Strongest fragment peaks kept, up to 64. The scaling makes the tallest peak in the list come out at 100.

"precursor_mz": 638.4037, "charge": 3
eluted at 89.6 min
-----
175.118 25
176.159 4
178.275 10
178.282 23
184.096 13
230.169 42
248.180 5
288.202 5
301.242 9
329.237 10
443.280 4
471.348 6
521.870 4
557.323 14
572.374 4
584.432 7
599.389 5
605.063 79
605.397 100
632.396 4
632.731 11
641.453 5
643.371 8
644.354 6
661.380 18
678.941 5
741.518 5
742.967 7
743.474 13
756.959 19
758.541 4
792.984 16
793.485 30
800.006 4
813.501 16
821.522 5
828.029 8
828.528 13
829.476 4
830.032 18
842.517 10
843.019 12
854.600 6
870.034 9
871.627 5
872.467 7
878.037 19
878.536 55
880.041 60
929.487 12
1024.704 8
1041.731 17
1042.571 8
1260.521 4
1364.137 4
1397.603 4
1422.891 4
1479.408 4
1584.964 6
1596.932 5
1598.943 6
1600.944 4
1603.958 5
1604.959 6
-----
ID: [TMT6plex]-VGGNSK[Succinyl]GILK[TMT6plex]ILR 90%
Modifications: a TMT 6/10/11-plex tag on the N-terminus, succinylation on K6 and a TMT 6/10/11-plex tag on K10 | Precursor mass error: +0.9 ppm | Matched intensity: 35% | Bonds covered: 11 of 12 | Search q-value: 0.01 | Observed mass: 1912.189 Da | Order not fixed by the main ion series: none
Assignments: 230.169 (cleaved tag); 793.485 (y12 2+ iso1); 175.118 (y1); 756.959 (b10 2+); 1041.731 (y7); 792.984 (y12 2+); 813.501 (b11 2+); 557.323 (b4); 929.487 (b7); 632.731 (precursor-NH3 3+); 329.237 (b1); 301.242 (a1); 1024.704 (y7-NH3); 1042.571 (b8); 584.432 (internal ILK[TMT6plex]); 872.467 (b6); 1584.964 (y12); 644.354 (b5); 854.600 (y5-NH3); 871.627 (y5); 741.518 (y4-NH3); 641.453 (internal GILK[TMT6plex]); 678.941 (y9 2+); 288.202 (y2); 632.396 (precursor-H2O 3+); 443.280 (b3); 758.541 (y4)

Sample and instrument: Organisms in this study: Canis lupus familiaris and Angiostrongylus vasorum. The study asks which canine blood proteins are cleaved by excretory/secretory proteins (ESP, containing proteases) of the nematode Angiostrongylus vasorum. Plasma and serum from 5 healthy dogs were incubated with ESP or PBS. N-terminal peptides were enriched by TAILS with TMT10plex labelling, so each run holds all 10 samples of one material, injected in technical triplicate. The sample: material: serum; health: healthy; tmt channels: Angiostrongylus vasorum ESP-treated and PBS control, 5 dogs each; extract: post-polymer N-terminal peptides (TAILS). The digestion used trypsin. Instrument = Orbitrap Fusion Lumos; fragmentation = HCD.